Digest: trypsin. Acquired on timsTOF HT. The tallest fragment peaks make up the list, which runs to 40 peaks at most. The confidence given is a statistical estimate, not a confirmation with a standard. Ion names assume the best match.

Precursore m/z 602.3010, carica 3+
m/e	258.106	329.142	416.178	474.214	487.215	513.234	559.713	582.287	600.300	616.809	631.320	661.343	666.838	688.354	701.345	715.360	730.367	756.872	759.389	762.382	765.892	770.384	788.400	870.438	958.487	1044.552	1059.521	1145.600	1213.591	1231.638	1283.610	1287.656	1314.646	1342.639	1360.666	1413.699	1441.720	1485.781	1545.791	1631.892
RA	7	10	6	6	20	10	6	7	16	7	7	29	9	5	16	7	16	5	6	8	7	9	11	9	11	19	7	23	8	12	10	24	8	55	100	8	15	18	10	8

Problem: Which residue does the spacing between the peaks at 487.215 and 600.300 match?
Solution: The gap comes to 113.085. The residue that fits is leucine or isoleucine (L/I), residue mass 113.084.

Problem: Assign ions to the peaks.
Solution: 258.106 [y2-NH3], 329.142 [y3-NH3], 416.178 [b4], 487.215 [b5], 582.287 [b6-H2O], 600.300 [b6], 701.345 [b7], 730.367 [b14 2+], 756.872 [b15-H2O 2+], 765.892 [b15 2+], 1213.591 [b12-H2O], 1231.638 [b12], 1342.639 [b13-H2O], 1360.666 [b13], 1441.720 [b14-H2O]

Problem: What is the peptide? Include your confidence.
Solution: TAQDALTSVKESEVAQQ, probability 0.99